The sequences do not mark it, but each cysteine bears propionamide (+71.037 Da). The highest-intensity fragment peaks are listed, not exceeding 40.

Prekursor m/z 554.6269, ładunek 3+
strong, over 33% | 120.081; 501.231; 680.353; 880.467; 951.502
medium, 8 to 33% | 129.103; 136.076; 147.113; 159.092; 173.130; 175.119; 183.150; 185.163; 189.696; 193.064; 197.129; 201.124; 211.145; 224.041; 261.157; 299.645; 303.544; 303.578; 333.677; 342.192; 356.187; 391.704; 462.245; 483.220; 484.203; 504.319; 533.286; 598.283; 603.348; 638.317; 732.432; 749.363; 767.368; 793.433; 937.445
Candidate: PTSTNPIASIFAWTR
ID confidence: 0.99
Modified residues: none; Molecular formula: C76H116N20O22
Assignments:
| m/z | ion |
|---|---|
| 120.081 | imm F |
| 159.092 | imm W |
| 173.130 | int SI-CO |
| 175.119 | y1 |
| 183.150 | int PI-CO |
| 201.124 | int SI |
| 211.145 | int PI |
| 261.157 | int IF |
| 462.245 | y3 |
| 483.220 | b5-H2O |
| 484.203 | b5-NH3 |
| 501.231 | b5 |
| 533.286 | y4 |
| 598.283 | b6 |
| 680.353 | y5 |
| 793.433 | y6 |
| 880.467 | y7 |
| 951.502 | y8 |

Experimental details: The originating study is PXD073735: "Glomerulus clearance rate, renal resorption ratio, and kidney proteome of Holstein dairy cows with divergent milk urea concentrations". The sample was taken from Bos taurus. Conditions of this sample: strain: German Holstein; material: kidney cortex and medulla; medium: total mixed ration, 15% crude protein. Protease: trypsin. The experiment used Q Exactive HF as its mass spectrometer.